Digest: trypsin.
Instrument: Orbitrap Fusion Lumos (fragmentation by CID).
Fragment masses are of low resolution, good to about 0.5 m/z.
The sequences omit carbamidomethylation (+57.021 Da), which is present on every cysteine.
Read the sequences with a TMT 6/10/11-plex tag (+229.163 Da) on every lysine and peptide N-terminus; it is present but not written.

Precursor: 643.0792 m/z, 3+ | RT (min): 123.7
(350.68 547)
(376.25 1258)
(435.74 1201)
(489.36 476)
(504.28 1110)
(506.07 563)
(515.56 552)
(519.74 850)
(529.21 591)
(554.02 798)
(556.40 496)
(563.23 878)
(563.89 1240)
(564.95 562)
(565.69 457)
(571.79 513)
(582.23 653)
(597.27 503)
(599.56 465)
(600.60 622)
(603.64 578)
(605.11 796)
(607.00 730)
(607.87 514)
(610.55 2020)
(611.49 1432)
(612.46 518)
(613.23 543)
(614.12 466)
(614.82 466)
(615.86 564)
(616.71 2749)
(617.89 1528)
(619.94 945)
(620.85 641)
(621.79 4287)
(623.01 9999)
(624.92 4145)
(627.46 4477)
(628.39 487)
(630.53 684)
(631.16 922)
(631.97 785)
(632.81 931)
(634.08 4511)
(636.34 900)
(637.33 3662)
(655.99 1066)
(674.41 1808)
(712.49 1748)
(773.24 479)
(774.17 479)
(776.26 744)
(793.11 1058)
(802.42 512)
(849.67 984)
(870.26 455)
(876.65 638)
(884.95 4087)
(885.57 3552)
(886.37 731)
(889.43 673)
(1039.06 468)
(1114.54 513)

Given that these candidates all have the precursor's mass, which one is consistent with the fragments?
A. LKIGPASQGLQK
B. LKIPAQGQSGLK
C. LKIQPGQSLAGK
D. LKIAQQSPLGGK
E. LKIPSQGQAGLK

(A)
b and y ions matched in the spectrum: 20 for A, 7 for B, 14 for C, 8 for D and 11 for E.

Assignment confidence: 99%
Ions assigned: y1 (376.25), b4++ (435.74), y2 (504.28), b6++ (519.74), b7++ (563.23), b8++ (627.46), precursor-H2O+++ (637.33), b9++ (655.99), y4 (674.41), b10++ (712.49), y11++ (793.11), y5 (802.42), y6 (889.43), y9 (1114.54)